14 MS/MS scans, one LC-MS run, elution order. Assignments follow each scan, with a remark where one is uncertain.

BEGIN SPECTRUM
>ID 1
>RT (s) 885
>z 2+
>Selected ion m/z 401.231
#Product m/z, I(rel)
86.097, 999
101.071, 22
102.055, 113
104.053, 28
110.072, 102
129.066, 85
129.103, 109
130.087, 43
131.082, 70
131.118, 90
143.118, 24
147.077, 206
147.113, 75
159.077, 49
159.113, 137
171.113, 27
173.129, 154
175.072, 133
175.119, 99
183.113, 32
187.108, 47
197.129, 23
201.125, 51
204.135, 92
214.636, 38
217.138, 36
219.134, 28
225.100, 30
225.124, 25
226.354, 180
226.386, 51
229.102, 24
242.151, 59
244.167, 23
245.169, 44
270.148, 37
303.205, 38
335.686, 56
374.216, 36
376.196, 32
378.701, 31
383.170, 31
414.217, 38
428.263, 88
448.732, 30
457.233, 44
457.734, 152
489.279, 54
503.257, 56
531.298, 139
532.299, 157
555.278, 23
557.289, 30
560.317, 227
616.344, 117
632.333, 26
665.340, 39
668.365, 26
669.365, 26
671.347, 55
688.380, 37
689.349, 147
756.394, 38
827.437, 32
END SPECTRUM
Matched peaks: 175.119 (y(1)); 376.196 (y(3)); 489.279 (y(4)); 560.317 (y(5)); 688.380 (y(6)); 242.151 (b(2)); 671.347 (y(6)-NH3); 335.686 (y(6)-H2O(2+)); 225.124 (b(2)-NH3); 86.097 (immonium L/I); 101.071 (immonium Q)
Peptide candidates:
  LQALSNR [99%]
Share of listed intensity explained: 32%
Backbone bonds with an ion: 5 of 6
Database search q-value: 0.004
Protein match: ARF GTPase-activating protein GIT1 (GIT1, Q9Y2X7)
Neutral mass: 800.447 Da

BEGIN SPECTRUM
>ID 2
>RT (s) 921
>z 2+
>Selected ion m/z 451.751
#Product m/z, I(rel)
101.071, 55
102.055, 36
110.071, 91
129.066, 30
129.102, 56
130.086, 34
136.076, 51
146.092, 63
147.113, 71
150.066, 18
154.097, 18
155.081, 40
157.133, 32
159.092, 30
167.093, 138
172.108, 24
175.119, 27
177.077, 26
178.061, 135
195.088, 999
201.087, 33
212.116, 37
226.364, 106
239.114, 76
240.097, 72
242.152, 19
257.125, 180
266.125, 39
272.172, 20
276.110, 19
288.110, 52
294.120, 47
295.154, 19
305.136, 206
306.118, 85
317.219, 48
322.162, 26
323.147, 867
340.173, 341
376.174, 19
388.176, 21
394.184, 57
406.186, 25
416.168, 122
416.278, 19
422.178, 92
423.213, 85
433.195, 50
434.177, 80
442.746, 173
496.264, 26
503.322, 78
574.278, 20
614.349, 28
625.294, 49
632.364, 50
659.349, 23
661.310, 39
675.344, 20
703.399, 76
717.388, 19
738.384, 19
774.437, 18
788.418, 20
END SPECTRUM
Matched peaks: 147.113 (y(1)); 317.219 (y(3)); 503.322 (y(5)); 632.364 (y(6)); 703.399 (y(7)); 774.437 (y(8)); 129.102 (y(1)-H2O); 130.086 (y(1)-NH3); 614.349 (y(6)-H2O); 625.294 (b(7)-H2O); 738.384 (b(8)-H2O); 101.071 (a(1)); 172.108 (a(2)); 442.746 (prec-H2O(2+)); 102.055 (immonium E)
Peptide candidates:
  QAAESVGIK [90%]
Share of listed intensity explained: 15%
Backbone bonds with an ion: 6 of 8
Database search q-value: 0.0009
Protein match: Cytospin-A (SPECC1L, Q69YQ0)
Neutral mass: 901.487 Da

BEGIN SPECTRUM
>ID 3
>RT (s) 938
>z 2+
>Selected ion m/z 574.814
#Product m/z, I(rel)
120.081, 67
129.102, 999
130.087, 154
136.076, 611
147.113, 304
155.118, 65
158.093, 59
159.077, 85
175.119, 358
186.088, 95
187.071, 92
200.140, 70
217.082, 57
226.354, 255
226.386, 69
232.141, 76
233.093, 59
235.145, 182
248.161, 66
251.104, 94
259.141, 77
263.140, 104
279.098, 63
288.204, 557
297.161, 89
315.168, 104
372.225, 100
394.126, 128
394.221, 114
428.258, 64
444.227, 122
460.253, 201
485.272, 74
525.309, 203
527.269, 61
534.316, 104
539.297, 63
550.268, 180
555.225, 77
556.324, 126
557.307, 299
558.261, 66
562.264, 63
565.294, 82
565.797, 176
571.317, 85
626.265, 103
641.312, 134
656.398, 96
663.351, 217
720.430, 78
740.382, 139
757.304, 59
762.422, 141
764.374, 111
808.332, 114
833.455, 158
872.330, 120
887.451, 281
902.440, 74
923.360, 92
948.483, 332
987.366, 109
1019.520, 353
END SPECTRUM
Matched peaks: 147.113 (y(1)); 550.268 (y(5)); 663.351 (y(6)); 762.422 (y(7)); 833.455 (y(8)); 948.483 (y(9)); 1019.520 (y(10)); 200.140 (b(2)); 315.168 (b(3)); 485.272 (b(5)); 902.440 (b(9)); 129.102 (y(1)-H2O); 130.087 (y(1)-NH3); 565.797 (prec-NH3(2+))
Peptide candidates:
  KADAVLGC[Carbamidomethyl]SVK isolated at M+1 [99%]
Share of listed intensity explained: 34%
Backbone bonds with an ion: 8 of 10
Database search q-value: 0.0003
Protein match: Microtubule cross-linking factor 2 (MTCL2, O94964)
Neutral mass: 1147.613 Da (M+1 peak)

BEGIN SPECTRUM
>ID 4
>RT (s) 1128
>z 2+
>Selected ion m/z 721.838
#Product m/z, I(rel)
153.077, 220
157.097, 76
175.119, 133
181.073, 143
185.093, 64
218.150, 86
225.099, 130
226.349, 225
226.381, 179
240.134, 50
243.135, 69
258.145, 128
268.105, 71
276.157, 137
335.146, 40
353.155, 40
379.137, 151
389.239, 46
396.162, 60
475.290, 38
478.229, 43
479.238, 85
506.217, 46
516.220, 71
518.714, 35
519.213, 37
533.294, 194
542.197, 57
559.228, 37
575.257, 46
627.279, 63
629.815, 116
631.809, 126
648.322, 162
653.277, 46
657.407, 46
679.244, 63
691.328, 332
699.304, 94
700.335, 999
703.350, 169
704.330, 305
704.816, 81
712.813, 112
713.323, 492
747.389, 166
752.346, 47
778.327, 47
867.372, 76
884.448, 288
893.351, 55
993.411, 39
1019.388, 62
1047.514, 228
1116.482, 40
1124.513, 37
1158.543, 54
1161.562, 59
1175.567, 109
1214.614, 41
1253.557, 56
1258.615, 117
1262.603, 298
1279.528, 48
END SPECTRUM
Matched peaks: 276.157 (y(2)); 389.239 (y(3)); 533.294 (y(5)); 648.322 (y(6)); 747.389 (y(7)); 884.448 (y(8)); 1047.514 (y(9)); 1175.567 (y(10)); 1262.603 (y(11)); 631.809 (y(11)(2+)); 181.073 (b(1)); 268.105 (b(2)); 396.162 (b(3)); 559.228 (b(4)); 258.145 (y(2)-H2O); 1158.543 (y(10)-NH3); 379.137 (b(3)-NH3); 542.197 (b(4)-NH3); 778.327 (b(6)-NH3); 893.351 (b(7)-NH3); 518.714 (b(9)-H2O(2+)); 519.213 (b(9)-NH3(2+)); 575.257 (b(10)-H2O(2+)); 1279.528 (b(11)-NH3); 153.077 (a(1)); 713.323 (prec-NH3(2+)); 243.135 (LE internal); 516.220 (SQYH internal)
Peptide candidates:
  [Carbamyl]-HSQYHVDGSLEK [90%]
Share of listed intensity explained: 46%
Backbone bonds with an ion: 9 of 11
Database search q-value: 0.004
Protein match: Serine/threonine-protein phosphatase PGAM5, mitochondrial (PGAM5, Q96HS1)
Neutral mass: 1441.661 Da

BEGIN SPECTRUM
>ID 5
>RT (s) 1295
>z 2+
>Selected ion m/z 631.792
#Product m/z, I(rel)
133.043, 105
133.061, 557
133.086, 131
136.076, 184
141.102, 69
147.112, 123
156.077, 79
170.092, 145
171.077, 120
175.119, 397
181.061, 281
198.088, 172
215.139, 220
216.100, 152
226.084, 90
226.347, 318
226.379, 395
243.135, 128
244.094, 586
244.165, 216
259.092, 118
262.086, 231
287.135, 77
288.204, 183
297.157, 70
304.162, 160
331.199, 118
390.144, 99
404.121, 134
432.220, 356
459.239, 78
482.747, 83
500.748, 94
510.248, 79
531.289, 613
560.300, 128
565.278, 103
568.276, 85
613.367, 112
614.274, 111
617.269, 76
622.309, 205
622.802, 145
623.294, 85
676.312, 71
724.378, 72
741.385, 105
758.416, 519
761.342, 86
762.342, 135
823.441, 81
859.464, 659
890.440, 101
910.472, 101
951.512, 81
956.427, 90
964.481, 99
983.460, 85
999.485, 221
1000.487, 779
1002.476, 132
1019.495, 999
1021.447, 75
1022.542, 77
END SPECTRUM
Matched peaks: 175.119 (y(1)); 304.162 (y(2)); 432.220 (y(3)); 531.289 (y(4)); 758.416 (y(6)); 859.464 (y(7)); 1019.495 (y(8)); 510.248 (y(8)(2+)); 244.094 (b(2)); 404.121 (b(3)); 287.135 (y(2)-NH3); 741.385 (y(6)-NH3); 1002.476 (y(8)-NH3); 565.278 (y(9)-H2O(2+)); 226.084 (b(2)-H2O); 216.100 (a(2)); 262.086 (C[Carbamidomethyl]T internal); 390.144 (QC[Carbamidomethyl]T internal); 133.043 (immonium C(cam))
Peptide candidates:
  N[Deamidated]QC[Carbamidomethyl]TQVVQER [80%]
  NQ[Deamidated]C[Carbamidomethyl]TQVVQER [20%]
The fragments leave the site open.
Protein match: Desmoplakin (DSP, P15924)
Neutral mass: 1261.569 Da

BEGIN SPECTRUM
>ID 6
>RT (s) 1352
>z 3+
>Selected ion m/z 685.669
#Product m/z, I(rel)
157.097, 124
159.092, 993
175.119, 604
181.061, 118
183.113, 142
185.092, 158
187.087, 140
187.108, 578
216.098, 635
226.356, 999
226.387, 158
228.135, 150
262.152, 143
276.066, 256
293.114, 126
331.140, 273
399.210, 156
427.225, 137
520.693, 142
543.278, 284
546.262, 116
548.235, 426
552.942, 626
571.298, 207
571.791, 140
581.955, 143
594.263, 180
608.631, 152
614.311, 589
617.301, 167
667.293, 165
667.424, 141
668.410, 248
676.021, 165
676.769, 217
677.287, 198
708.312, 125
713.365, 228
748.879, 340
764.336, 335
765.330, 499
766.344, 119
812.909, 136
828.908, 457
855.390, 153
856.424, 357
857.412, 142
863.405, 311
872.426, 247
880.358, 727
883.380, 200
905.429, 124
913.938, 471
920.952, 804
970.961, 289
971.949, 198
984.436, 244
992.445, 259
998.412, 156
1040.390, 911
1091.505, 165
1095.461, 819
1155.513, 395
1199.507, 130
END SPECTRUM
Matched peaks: 175.119 (y(1)); 399.210 (y(3)); 581.955 (y(15)(3+)); 920.952 (y(16)(2+)); 863.405 (b(16)-H2O(2+)); 187.108 (a(2))
Peptide candidates:
  DVPSPFNHRPGSHLDSHR [60%]
  something else [40%]
Neutral mass: 2053.985 Da

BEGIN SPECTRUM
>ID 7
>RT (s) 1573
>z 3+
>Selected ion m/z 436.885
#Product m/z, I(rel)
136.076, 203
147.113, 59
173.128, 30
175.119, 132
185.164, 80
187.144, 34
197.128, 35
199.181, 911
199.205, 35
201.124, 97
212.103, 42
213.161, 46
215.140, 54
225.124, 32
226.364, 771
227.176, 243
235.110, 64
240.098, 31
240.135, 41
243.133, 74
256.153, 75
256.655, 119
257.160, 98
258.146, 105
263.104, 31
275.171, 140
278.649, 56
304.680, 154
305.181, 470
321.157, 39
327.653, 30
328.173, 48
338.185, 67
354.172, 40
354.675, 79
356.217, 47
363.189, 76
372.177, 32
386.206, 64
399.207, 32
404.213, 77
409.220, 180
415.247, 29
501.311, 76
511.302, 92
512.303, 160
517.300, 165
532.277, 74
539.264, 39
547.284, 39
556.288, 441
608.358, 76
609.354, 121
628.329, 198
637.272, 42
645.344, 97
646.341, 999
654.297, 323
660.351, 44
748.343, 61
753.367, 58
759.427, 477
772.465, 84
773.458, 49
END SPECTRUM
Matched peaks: 175.119 (y(1)); 338.185 (y(2)); 409.220 (y(3)); 556.288 (y(4)); 278.649 (y(4)(2+)); 328.173 (b(3)); 539.264 (b(5)); 654.297 (b(6)); 327.653 (b(6)(2+)); 753.367 (b(7)); 321.157 (y(2)-NH3); 637.272 (b(6)-NH3); 136.076 (immonium Y)
Peptide candidates:
  GNRPNDVFAYR [99%]
Share of listed intensity explained: 19%
Backbone bonds with an ion: 7 of 10
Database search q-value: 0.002
Protein match: Phosphatidate phosphatase LPIN3 (LPIN3, Q9BQK8)
Neutral mass: 1307.633 Da

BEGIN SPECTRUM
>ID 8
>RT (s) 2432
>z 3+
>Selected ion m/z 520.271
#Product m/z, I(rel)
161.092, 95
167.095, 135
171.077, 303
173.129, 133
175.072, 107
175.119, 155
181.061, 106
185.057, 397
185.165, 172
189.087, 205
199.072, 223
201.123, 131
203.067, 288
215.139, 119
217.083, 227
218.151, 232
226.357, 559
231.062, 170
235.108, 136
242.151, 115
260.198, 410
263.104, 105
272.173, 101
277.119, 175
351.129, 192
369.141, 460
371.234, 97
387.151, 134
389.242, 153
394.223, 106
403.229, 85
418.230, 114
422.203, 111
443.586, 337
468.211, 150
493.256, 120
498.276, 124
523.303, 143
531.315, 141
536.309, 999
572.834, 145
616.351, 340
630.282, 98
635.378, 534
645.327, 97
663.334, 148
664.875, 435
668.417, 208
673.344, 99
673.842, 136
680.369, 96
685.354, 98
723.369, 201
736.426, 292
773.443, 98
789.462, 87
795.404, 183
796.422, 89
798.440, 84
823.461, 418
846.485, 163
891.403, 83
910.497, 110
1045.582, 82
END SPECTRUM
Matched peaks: 218.151 (y(2)); 418.230 (y(4)); 531.315 (y(5)); 773.443 (y(7)); 523.303 (y(9)(2+)); 572.834 (y(10)(2+)); 616.351 (y(11)(2+)); 664.875 (y(12)(2+)); 443.586 (y(12)(3+)); 231.062 (b(2)); 201.123 (y(2)-NH3); 203.067 (a(2))
Peptide candidates:
  DDPSVSK[Carbamidomethyl]EILAEAK [70%]
  something else [30%]
Neutral mass: 1557.791 Da

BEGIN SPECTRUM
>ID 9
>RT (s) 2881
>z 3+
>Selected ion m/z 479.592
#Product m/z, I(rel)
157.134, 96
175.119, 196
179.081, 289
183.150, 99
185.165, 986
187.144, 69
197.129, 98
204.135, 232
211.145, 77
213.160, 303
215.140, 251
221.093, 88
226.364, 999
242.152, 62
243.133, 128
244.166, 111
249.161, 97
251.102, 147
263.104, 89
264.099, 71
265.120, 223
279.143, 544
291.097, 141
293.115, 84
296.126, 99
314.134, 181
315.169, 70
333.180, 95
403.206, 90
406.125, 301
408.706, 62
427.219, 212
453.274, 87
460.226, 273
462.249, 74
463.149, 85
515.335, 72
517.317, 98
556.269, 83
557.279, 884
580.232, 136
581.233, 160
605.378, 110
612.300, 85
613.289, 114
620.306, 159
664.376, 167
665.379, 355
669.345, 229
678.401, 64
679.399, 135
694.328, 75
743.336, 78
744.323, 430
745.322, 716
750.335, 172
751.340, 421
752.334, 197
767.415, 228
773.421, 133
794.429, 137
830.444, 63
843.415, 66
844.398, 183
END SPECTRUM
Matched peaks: 175.119 (y(1)); 403.206 (y(4)); 460.226 (y(5)); 557.279 (y(6)); 279.143 (y(6)(2+)); 767.415 (y(8)); 243.133 (b(2)); 427.219 (b(4)); 669.345 (b(6)); 215.140 (a(2)); 296.126 (EPS-H2O internal); 314.134 (EPS internal); 453.274 (ELPL internal)
Peptide candidates:
  IEPSELPLPGGGNR isolated at M+1 [99%]
Share of listed intensity explained: 26%
Backbone bonds with an ion: 7 of 13
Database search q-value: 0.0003
Protein match: Rho guanine nucleotide exchange factor 16 (ARHGEF16, Q5VV41)
Neutral mass: 1435.754 Da (M+1 peak)

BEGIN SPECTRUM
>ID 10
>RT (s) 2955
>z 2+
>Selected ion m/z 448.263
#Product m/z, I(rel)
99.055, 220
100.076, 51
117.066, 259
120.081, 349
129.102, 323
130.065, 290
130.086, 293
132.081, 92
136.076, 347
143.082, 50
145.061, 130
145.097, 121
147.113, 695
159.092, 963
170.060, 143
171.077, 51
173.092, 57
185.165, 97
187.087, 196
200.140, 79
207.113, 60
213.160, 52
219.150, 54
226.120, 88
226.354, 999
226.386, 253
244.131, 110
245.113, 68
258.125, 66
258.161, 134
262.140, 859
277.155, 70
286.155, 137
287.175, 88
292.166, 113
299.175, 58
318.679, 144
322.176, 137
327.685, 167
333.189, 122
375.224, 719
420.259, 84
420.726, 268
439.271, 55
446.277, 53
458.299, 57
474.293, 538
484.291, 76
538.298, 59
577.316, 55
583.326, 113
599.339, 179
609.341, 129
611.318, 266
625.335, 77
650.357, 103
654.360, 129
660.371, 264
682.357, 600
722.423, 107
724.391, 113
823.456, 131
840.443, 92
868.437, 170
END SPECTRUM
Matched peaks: 147.113 (y(1)); 333.189 (y(2)); 446.277 (y(3)); 609.341 (y(4)); 722.423 (y(5)); 173.092 (b(2)); 129.102 (y(1)-H2O); 130.086 (y(1)-NH3); 145.097 (a(2)); 136.076 (immonium Y); 159.092 (immonium W)
Peptide candidates:
  ATIYLWK isolated at M+1 [90%]
Share of listed intensity explained: 25%
Backbone bonds with an ion: 5 of 6
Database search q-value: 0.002
Protein match: Phosphatidate phosphatase LPIN3 (LPIN3, Q9BQK8)
Neutral mass: 894.511 Da (M+1 peak)

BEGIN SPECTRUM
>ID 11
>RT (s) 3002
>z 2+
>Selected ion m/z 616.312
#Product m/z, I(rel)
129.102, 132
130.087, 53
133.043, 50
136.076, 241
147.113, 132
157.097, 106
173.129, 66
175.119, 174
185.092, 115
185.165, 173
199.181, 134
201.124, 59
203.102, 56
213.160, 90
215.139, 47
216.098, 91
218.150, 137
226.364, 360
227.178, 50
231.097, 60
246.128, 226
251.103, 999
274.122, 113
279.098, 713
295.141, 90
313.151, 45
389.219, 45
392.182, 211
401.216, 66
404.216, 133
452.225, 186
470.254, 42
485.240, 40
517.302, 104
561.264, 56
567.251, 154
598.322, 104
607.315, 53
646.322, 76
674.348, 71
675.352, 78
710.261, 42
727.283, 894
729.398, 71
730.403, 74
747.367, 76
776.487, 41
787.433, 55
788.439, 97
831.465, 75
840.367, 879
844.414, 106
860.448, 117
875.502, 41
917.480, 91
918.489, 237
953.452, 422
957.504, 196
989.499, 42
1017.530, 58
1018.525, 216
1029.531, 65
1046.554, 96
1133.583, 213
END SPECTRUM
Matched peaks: 175.119 (y(1)); 401.216 (y(3)); 729.398 (y(6)); 844.414 (y(7)); 957.504 (y(8)); 274.122 (b(2)); 470.254 (y(8)-H2O(2+)); 133.043 (a(1)); 246.128 (a(2)); 730.403 (y(6) isotope)
Peptide candidates:
  C[Carbamidomethyl]LLDSLQPER isolated at M+1 [70%]
  something else [30%]
Neutral mass: 1230.609 Da (M+1 peak)

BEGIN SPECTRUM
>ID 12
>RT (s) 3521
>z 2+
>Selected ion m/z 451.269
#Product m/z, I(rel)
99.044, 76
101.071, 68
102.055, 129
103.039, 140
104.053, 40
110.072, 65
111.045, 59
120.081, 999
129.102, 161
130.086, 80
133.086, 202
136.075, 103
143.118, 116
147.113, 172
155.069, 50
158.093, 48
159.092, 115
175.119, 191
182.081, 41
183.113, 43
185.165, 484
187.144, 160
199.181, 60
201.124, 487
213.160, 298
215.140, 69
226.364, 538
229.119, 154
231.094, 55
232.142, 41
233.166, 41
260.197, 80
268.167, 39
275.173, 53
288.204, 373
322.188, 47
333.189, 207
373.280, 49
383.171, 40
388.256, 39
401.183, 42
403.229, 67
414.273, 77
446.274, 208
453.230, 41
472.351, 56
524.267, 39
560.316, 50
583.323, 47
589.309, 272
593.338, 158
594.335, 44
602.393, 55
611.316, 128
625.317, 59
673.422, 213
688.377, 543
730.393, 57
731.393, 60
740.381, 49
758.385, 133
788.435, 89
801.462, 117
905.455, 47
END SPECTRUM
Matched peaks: 175.119 (y(1)); 288.204 (y(2)); 403.229 (y(3)); 589.309 (y(4)); 688.377 (y(5)); 801.462 (y(6)); 213.160 (b(2)); 158.093 (y(1)-NH3); 185.165 (a(2)); 401.183 (VWD internal); 159.092 (immonium W)
Peptide candidates:
  VLVWDLR isolated at M+1 [90%]
Share of listed intensity explained: 29%
Backbone bonds with an ion: 6 of 6
Neutral mass: 900.523 Da (M+1 peak)

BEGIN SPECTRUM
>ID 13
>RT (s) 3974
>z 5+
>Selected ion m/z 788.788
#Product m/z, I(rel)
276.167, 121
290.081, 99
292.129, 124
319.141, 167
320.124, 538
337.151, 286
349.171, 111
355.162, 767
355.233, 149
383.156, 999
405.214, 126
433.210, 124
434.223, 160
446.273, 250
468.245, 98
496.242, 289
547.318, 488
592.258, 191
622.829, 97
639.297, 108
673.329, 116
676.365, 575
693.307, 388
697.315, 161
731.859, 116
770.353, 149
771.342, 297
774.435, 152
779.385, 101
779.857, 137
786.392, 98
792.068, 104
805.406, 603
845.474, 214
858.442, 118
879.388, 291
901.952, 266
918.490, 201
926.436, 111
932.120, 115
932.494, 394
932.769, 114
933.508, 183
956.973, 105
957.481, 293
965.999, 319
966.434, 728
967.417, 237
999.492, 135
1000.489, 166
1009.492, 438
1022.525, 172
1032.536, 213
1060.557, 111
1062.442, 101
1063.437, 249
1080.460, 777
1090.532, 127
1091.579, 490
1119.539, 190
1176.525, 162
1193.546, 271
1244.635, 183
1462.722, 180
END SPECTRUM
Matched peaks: 276.167 (y(2)); 446.273 (y(4)); 547.318 (y(5)); 676.365 (y(6)); 805.406 (y(7)); 918.490 (y(8)); 1032.536 (y(9)); 639.297 (b(5))
Peptide candidates:
  QMELHPDKPPILLVAGKDDMEM[Oxidation]C[Carbamidomethyl]ELNLEETGLTR isolated at M+1 [45%]
  QMELHPDKPPILLVAGKDDM[Oxidation]EMC[Carbamidomethyl]ELNLEETGLTR isolated at M+1 [35%]
  something else [20%]
The fragments leave the site open.
Neutral mass: 3938.904 Da (M+1 peak)

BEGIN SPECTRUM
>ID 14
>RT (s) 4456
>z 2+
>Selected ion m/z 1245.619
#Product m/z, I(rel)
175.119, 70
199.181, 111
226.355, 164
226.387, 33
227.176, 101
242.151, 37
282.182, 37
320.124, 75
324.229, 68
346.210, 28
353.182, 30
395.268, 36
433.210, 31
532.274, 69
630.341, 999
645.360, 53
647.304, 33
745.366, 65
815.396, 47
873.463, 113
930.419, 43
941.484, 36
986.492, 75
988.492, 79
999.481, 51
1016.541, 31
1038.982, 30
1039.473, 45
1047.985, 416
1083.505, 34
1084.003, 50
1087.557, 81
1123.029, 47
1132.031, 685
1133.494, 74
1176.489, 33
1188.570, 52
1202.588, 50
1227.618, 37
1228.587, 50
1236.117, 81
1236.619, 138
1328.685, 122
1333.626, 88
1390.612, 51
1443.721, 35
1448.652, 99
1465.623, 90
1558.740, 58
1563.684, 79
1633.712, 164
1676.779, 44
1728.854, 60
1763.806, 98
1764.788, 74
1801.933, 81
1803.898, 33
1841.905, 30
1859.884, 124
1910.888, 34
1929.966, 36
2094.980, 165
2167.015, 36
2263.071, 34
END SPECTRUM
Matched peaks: 175.119 (y(1)); 630.341 (y(6)); 745.366 (y(7)); 873.463 (y(8)); 988.492 (y(9)); 1087.557 (y(10)); 1202.588 (y(11)); 1333.626 (y(12)); 1448.652 (y(13)); 1563.684 (y(14)); 1676.779 (y(15)); 1763.806 (y(16)); 1910.888 (y(17)); 2094.980 (y(19)); 1047.985 (y(19)(2+)); 1083.505 (y(20)(2+)); 2263.071 (y(21)); 1132.031 (y(21)(2+)); 1188.570 (y(22)(2+)); 227.176 (b(2)); 324.229 (b(3)); 395.268 (b(4)); 1859.884 (b(17)); 1038.982 (y(19)-H2O(2+)); 1039.473 (y(19)-NH3(2+)); 1123.029 (y(21)-H2O(2+)); 199.181 (a(2)); 1236.117 (prec-H2O(2+)); 282.182 (LPA internal); 353.182 (PAPS internal); 647.304 (PSFSLD internal); 1084.003 (y(20)(2+) isotope); 1236.619 (prec-H2O(2+) isotope)
Peptide candidates:
  LLPAPSFSLDDMDVDKDPGGMLR isolated at M+1 [90%]
Share of listed intensity explained: 70%
Backbone bonds with an ion: 17 of 22
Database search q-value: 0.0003
Protein match: Rho guanine nucleotide exchange factor 16 (ARHGEF16, Q5VV41)
Neutral mass: 2489.223 Da (M+1 peak)

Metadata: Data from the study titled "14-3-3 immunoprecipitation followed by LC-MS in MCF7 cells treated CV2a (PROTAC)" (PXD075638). The sample was prepared from Homo sapiens. Sample details: strain: MCF7; material: cells; extract: pan-14-3-3 immunoprecipitation. Digestion: trypsin. Fragmentation was carried out by HCD, with Orbitrap Exploris 480 as the instrument.